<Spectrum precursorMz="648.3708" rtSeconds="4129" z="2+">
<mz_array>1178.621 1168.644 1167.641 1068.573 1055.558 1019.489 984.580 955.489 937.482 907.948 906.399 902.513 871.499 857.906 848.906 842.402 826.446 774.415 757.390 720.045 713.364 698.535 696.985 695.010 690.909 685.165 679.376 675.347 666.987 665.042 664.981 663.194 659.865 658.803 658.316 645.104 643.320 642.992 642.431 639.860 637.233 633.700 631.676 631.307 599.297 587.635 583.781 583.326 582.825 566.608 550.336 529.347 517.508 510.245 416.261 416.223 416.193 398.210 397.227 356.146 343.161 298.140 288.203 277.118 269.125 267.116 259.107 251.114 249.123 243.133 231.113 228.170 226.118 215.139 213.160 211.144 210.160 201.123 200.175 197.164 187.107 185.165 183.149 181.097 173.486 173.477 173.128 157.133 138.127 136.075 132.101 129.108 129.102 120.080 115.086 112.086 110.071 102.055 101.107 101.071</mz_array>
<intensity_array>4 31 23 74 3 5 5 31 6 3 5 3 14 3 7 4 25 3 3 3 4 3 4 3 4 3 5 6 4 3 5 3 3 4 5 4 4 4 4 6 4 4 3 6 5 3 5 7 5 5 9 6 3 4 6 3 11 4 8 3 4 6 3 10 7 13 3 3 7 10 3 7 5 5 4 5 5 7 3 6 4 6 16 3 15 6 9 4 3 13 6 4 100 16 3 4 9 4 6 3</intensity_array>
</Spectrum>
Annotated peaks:
mz,ion
132.101,y1 +L
550.336,y4 +RVY
679.376,y5 +E
826.446,y6 +F
955.489,y7 +E
1068.573,y8 +L
1167.641,y9 +V
228.170,b2 +KV
902.513,b7
582.825,b9^2 +VY
937.482,y7-H2O
210.160,b2-H2O
211.144,b2-NH3
101.107,a1
200.175,a2
639.860,p-NH3^2
102.055,imm. E
112.086,imm. R-NH3
120.080,imm. F
136.075,imm. Y
1168.644,y9 13C
Best hit: KVLEFERVYL, probability 99%
Calculated monoisotopic mass: 1294.7285 Da; Precursor error: -1.1 ppm; Cleavages seen: 8 of 9; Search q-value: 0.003; Order taken from the database: V8-Y9

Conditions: organism=Homo sapiens. Experimental condition: run type: fraction series; strain: SK-N-MC expressing HLA-A*02:01; material: cells; health: Ewing sarcoma; treatment: interferon gamma; dose: 100 IU/mL; time: 24 h; extract: HLA class I peptides (bb7.2 immunoprecipitation); fraction: 7. Measurement was carried out with no protease digestion. How were the spectra acquired? On Orbitrap Fusion, using HCD.